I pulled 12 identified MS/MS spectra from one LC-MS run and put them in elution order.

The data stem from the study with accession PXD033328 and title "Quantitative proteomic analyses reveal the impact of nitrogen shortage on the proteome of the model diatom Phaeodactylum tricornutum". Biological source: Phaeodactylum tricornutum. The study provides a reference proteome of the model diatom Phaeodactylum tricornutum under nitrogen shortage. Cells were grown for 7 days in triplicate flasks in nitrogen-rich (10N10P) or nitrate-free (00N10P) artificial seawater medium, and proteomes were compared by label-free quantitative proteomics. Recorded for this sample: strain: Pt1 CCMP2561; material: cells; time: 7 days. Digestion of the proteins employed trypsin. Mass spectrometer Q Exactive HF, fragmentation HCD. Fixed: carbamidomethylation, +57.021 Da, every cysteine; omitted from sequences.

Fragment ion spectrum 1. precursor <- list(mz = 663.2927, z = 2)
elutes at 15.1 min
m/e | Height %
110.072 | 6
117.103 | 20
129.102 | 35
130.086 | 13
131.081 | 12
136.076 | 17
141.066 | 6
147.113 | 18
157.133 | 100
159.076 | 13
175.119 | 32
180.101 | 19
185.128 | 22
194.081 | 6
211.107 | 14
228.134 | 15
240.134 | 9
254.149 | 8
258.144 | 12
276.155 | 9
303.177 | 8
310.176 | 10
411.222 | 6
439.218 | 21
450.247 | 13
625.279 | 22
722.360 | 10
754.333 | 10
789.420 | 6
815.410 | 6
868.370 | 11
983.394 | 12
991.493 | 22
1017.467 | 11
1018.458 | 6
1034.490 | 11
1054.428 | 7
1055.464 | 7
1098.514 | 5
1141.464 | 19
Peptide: AISADNEGEYEK
Match probability: 0.90
Other contenders: n/a
Backbone bonds with an ion: 9 of 11 | Measured neutral mass: 1324.571 Da
Assigned peaks: y1 at 147.113; y2 at 276.155; y3 at 439.218; y5 at 625.279; y6 at 754.333; y7 at 868.370; y8 at 983.394; y9 at 1054.428; y10 at 1141.464; b2 at 185.128; y1-H2O at 129.102; y1-NH3 at 130.086; y2-H2O at 258.144; b3-H2O at 254.149; a2 at 157.133; int(SA-CO) at 131.081; int(SA-H2O) at 141.066; int(SA) at 159.076; Imm-Y at 136.076

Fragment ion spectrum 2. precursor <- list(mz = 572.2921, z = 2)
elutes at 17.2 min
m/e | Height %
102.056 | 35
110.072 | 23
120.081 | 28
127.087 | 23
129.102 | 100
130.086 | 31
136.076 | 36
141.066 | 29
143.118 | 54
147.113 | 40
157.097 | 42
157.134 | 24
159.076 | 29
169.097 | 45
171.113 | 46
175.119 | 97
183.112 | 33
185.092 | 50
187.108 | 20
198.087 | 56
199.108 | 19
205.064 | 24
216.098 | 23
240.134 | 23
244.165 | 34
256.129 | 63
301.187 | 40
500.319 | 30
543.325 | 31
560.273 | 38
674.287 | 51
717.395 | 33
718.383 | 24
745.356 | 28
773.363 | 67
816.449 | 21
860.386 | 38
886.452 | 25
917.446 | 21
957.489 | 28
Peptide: VALDANGAAADR
Match probability: 0.90
Other contenders: n/a
Backbone bonds with an ion: 5 of 11 | Measured neutral mass: 1142.570 Da
Assigned peaks: y1 at 175.119; y6 at 560.273; y8 at 745.356; y9 at 860.386; b2 at 171.113; a2 at 143.118

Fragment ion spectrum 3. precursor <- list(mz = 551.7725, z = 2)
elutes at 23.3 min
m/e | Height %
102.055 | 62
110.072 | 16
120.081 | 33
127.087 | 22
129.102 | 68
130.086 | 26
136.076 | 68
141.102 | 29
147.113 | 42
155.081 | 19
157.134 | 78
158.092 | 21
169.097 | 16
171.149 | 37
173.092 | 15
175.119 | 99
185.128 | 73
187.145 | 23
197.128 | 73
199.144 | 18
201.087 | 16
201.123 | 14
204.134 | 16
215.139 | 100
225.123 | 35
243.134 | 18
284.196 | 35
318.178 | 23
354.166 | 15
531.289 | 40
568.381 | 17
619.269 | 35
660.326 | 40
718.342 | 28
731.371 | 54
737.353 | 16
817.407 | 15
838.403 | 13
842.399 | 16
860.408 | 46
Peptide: ELEAENLER
Match probability: 0.99
Other contenders: n/a
Backbone bonds with an ion: 5 of 8 | Measured neutral mass: 1101.530 Da
Assigned peaks: y1 at 175.119; y4 at 531.289; y5 at 660.326; y6 at 731.371; y7 at 860.408; b2 at 243.134; y1-NH3 at 158.092; y7-H2O at 842.399; b2-H2O at 225.123; b3-H2O at 354.166; a1 at 102.055; a2 at 215.139
Probable second peptide in the scan: AIVVVGDENGK (2+, m/z 550.80): y1 at 147.113; b2 at 185.128; y2 at 204.134; b3 at 284.196; y3 at 318.178; y6 at 619.269; y8 at 817.407

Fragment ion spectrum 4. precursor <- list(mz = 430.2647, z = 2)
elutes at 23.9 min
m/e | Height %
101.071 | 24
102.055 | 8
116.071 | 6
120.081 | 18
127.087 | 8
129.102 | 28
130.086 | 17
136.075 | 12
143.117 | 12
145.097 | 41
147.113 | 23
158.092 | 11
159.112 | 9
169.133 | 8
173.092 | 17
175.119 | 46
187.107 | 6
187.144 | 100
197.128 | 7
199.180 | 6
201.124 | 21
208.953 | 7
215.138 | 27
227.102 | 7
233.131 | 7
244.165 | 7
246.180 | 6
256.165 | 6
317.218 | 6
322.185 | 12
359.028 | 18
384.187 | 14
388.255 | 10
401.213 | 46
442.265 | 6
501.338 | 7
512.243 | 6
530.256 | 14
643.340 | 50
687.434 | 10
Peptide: TASVIAAVK
Match probability: 0.99
Other contenders: n/a
Backbone bonds with an ion: 6 of 8 | Measured neutral mass: 858.515 Da
Assigned peaks: y1 at 147.113; y2 at 246.180; y3 at 317.218; y4 at 388.255; y5 at 501.338; y7 at 687.434; b2 at 173.092; y1-H2O at 129.102; y1-NH3 at 130.086; a2 at 145.097

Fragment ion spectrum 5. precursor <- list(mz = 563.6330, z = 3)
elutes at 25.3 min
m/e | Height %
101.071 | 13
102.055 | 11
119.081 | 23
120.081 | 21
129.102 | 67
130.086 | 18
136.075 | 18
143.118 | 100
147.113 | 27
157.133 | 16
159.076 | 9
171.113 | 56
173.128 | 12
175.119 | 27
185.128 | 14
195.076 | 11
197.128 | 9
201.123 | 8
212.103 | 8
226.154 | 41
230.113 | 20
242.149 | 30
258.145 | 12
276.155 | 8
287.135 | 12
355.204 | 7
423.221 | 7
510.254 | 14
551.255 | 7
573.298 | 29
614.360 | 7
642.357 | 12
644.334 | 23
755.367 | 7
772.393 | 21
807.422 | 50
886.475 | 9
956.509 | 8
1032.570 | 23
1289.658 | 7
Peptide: AVTQGAEPKPTVSFEK
Match probability: 0.99
Other contenders: n/a
Backbone bonds with an ion: 7 of 15 | Measured neutral mass: 1687.877 Da
Assigned peaks: y1 at 147.113; y2 at 276.155; y3 at 423.221; y4 at 510.254; y7 at 807.422; y9 at 1032.570; b2 at 171.113; y1-H2O at 129.102; y1-NH3 at 130.086; y2-H2O at 258.145; a2 at 143.118; int(VT-CO) at 173.128; int(VT) at 201.123; int(TQ-H2O) at 212.103; int(PK) at 226.154; int(TQ) at 230.113; int(TQG) at 287.135; Imm-Q at 101.071; Imm-E at 102.055; Imm-F at 120.081
Probable second peptide in the scan: VAALQAPVSDR (2+, m/z 563.81): y1 at 175.119; b3 at 242.149; y5 at 573.298; y6 at 644.334; y7 at 772.393; y9 at 956.509

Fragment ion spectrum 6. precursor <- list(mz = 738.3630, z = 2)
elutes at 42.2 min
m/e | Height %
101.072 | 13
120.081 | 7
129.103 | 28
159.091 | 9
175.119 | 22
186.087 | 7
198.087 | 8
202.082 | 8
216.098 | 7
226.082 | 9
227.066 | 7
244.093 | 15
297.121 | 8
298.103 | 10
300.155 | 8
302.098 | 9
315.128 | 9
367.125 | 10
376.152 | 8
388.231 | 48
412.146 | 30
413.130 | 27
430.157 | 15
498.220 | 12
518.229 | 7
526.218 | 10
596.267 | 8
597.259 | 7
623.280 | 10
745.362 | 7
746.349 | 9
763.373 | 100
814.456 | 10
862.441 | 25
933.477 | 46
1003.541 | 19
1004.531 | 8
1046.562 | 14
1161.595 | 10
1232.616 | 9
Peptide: QDADIAVPYDAAAR
Match probability: 0.99
Other contenders: n/a
Backbone bonds with an ion: 8 of 13 | Measured neutral mass: 1474.711 Da
Assigned peaks: y1 at 175.119; y4 at 388.231; y7 at 763.373; y8 at 862.441; y9 at 933.477; y10 at 1046.562; y11 at 1161.595; y12 at 1232.616; b2 at 244.093; b3 at 315.128; b4 at 430.157; y7-H2O at 745.362; y7-NH3 at 746.349; b2-H2O at 226.082; b2-NH3 at 227.066; b3-H2O at 297.121; b3-NH3 at 298.103; b4-H2O at 412.146; b4-NH3 at 413.130; b5-NH3 at 526.218; b6-H2O at 596.267; a1 at 101.072; a2 at 216.098; int(ADI) at 300.155; int(DAD) at 302.098; int(PYD) at 376.152; int(PYDAA) at 518.229

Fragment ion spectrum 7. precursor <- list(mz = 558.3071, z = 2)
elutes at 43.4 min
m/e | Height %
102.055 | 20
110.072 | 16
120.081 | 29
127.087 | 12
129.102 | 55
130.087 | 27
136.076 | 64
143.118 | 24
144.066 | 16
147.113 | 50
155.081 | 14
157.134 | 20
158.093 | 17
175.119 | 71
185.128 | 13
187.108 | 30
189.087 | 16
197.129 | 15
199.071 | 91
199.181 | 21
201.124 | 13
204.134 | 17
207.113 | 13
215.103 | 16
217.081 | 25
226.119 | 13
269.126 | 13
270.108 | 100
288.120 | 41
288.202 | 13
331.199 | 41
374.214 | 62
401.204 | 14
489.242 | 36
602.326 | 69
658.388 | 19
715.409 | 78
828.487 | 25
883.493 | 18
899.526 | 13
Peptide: DTALLIDAQR
Match probability: 0.99
Other contenders: n/a
Backbone bonds with an ion: 7 of 9 | Measured neutral mass: 1114.600 Da
Assigned peaks: y1 at 175.119; y3 at 374.214; y4 at 489.242; y5 at 602.326; y6 at 715.409; y7 at 828.487; y8 at 899.526; b2 at 217.081; b3 at 288.120; b4 at 401.204; y1-NH3 at 158.093; b2-H2O at 199.071; b3-H2O at 270.108; a2 at 189.087; int(AL-CO) at 157.134; int(AL) at 185.128

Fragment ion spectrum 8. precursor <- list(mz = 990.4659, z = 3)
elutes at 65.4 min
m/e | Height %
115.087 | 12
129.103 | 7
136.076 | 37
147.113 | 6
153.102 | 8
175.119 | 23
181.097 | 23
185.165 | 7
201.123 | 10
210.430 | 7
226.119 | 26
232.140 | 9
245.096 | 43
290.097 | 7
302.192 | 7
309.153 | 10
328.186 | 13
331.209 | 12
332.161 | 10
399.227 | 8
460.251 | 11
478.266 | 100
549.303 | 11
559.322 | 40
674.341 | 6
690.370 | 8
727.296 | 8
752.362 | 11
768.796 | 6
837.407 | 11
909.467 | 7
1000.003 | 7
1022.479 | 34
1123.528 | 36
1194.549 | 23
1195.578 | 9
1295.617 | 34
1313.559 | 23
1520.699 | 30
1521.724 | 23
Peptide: LVDNTEQLEYPM[+15.9949]PQTATGQYDVEVGR
Match probability: 0.90
Other contenders: n/a
Backbone bonds with an ion: 11 of 25 | Measured neutral mass: 2968.376 Da
Assigned peaks: y1 at 175.119; y2 at 232.140; y3 at 331.209; y4 at 460.251; y5 at 559.322; y6 at 674.341; y7 at 837.407; y9 at 1022.479; y10 at 1123.528; y12 at 1295.617; b3 at 328.186; y14-NH3(2+) at 752.362; a2 at 185.165; Imm-Y at 136.076

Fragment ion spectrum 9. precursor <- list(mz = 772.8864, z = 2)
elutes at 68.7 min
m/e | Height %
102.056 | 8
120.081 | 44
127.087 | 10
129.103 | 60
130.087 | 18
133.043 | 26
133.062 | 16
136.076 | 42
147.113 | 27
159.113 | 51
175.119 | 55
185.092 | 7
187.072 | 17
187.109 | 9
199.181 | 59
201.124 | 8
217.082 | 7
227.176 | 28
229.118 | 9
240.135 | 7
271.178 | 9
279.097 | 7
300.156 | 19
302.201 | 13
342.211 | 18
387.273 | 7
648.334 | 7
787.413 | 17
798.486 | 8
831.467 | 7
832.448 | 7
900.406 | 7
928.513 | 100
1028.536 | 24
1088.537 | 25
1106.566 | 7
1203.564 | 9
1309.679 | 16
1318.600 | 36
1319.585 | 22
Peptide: ILDDCPSVEELVR
Match probability: 0.99
Other contenders: n/a
Backbone bonds with an ion: 8 of 12 | Measured neutral mass: 1543.758 Da
Assigned peaks: y1 at 175.119; y3 at 387.273; y7 at 831.467; y8 at 928.513; y9 at 1088.537; y10 at 1203.564; y11 at 1318.600; b2 at 227.176; b8 at 900.406; a2 at 199.181; Imm-E at 102.056; Imm-C(cam) at 133.043

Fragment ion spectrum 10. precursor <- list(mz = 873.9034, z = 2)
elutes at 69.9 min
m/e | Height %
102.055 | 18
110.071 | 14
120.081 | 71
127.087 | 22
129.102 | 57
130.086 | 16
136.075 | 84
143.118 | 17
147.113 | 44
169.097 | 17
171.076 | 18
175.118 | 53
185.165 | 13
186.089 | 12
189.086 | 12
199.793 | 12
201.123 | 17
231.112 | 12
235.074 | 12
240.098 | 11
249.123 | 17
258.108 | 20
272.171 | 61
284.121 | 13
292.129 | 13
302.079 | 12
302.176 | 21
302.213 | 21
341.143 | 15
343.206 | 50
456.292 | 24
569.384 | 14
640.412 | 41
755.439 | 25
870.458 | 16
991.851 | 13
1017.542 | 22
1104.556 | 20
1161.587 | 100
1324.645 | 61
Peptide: STSM[+15.9949]YGSFDDALLAPR
Match probability: 0.99
Other contenders: n/a
Backbone bonds with an ion: 12 of 15 | Measured neutral mass: 1745.792 Da
Assigned peaks: y1 at 175.118; y2 at 272.171; y3 at 343.206; y4 at 456.292; y6 at 640.412; y7 at 755.439; y8 at 870.458; y9 at 1017.542; y10 at 1104.556; y11 at 1161.587; y12 at 1324.645; b2 at 189.086; b2-H2O at 171.076; b3-H2O at 258.108; int(AP) at 169.097; int(SM[+15.9949]) at 235.074; int(GSF) at 292.129; Imm-F at 120.081; Imm-Y at 136.075

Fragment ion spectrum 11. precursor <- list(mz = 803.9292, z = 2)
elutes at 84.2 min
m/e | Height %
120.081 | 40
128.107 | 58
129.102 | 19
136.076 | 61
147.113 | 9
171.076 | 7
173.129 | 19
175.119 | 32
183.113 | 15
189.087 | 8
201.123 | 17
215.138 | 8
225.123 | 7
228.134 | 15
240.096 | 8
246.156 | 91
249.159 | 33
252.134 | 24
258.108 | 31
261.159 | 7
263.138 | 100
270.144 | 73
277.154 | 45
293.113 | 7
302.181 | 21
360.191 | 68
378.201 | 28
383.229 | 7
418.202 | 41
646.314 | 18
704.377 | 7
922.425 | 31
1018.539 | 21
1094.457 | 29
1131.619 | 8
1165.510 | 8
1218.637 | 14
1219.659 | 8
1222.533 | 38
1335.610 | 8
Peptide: TSSLSISNLDLSELK
Match probability: 0.90
Other contenders: n/a
Backbone bonds with an ion: 6 of 14 | Measured neutral mass: 1605.844 Da
Assigned peaks: y1 at 147.113; y6 at 704.377; y9 at 1018.539; y10 at 1131.619; b2 at 189.087; b12 at 1218.637; y1-H2O at 129.102; b2-H2O at 171.076; b3-H2O at 258.108

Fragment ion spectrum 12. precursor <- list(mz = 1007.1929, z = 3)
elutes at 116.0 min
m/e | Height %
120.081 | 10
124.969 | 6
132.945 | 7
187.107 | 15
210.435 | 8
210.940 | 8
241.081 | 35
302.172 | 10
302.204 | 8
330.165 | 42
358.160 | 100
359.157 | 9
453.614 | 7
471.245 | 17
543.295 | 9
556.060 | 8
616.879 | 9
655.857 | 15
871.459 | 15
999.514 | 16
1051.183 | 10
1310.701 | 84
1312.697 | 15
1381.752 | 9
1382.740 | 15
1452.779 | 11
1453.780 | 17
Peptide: [+42.0106]-TDVIDGTGDVSPALALAAPTIQGGLTPEAAR
Match probability: 0.90
Other contenders: n/a
Backbone bonds with an ion: 8 of 30 | Measured neutral mass: 3018.557 Da
Assigned peaks: y5 at 543.295; y9 at 871.459; y10 at 999.514; y13 at 1310.701; y13(2+) at 655.857; y14 at 1381.752; y15 at 1452.779; b3 at 358.160; b4 at 471.245; b2-H2O at 241.081; a3 at 330.165; int(VS) at 187.107; int(GDVS) at 359.157; y15 M+1 at 1453.780